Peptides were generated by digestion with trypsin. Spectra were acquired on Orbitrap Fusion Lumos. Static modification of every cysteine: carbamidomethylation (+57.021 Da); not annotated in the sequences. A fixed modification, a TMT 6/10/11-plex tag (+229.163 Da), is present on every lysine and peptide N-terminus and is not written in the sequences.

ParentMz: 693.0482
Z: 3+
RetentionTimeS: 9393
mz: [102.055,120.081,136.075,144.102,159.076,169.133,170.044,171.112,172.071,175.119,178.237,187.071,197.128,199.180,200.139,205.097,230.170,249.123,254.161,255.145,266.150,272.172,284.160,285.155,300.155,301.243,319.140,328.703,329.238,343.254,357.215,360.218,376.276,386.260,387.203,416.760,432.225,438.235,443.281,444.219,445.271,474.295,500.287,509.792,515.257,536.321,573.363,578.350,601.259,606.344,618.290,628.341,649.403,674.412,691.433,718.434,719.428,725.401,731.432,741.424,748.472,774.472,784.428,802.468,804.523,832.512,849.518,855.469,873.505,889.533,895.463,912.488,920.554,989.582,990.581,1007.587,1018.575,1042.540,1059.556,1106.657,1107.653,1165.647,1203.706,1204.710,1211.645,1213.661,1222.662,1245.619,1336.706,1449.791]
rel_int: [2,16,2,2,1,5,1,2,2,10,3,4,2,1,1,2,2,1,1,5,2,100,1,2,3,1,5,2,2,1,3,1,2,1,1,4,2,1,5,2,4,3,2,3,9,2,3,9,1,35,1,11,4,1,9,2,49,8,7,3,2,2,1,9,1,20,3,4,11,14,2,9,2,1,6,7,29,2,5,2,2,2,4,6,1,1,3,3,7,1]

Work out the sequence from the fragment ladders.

A precursor at m/z 693.0482 with charge 3+ means a neutral mass of 2076.123 Da.

y series read C-terminus first; origin at water plus a proton (19.018):
y1 175.119: +156.101 = R
y2 272.172: +97.053 = P
y3 387.203: +115.031 = D
y4 444.219: +57.016 = G
y5 515.257: +71.038 = A
y6 628.341: +113.084 = L/I
y7 741.424: +113.083 = L/I
y8 855.469: +114.045 = N
y9 912.488: +57.019 = G
y10 1059.556: +147.068 = F
y ion 1245.619: +186.063 = a gap that fits W, or A + D, or E + G (order open)
Final y -> MH+: 831.51 = a gap, not read here

The b series is read from the N-terminus and starts from a proton (1.007):
b1 329.238: +328.231 = V with the terminal +229.16
b2 386.260: +57.022 = G
b3 443.281: +57.021 = G
b4 606.344: +163.063 = Y
b5 719.428: +113.084 = L/I
b6 832.512: +113.084 = L/I
b7 889.533: +57.021 = G
b8 1018.575: +129.042 = E
b9 1165.647: +147.072 = F
b10 1222.662: +57.015 = G
b11 1336.706: +114.044 = N
b12 1449.791: +113.085 = L/I

The matched peptide reads VGGYILGEFGNLIAGDPR and has a calculated mass of 2076.121 Da. The mass differences alone cannot distinguish L from I.

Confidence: 0.99
Assigned peaks:
102.055 immonium E
120.081 immonium F
136.075 immonium Y
159.076 int. GE-CO
171.112 int. LG
172.071 int. GN
175.119 y1
187.071 int. GE
205.097 int. FG
230.170 tag ion
254.161 y2-H2O
255.145 y2-NH3
272.172 y2
285.155 int. GNL
300.155 int. LGE
301.243 a1
319.140 int. FGN
329.238 b1
386.260 b2
387.203 y3
432.225 int. FGNL
443.281 b3
444.219 y4
515.257 y5
578.350 a4
606.344 b4
628.341 y6
691.433 a5
719.428 b5
741.424 y7
804.523 a6
832.512 b6
855.469 y8
889.533 b7
895.463 y9-NH3
912.488 y9
990.581 a8
1018.575 b8
1042.540 y10-NH3
1059.556 y10
1165.647 b9
1222.662 b10
1245.619 y12
1336.706 b11
1449.791 b12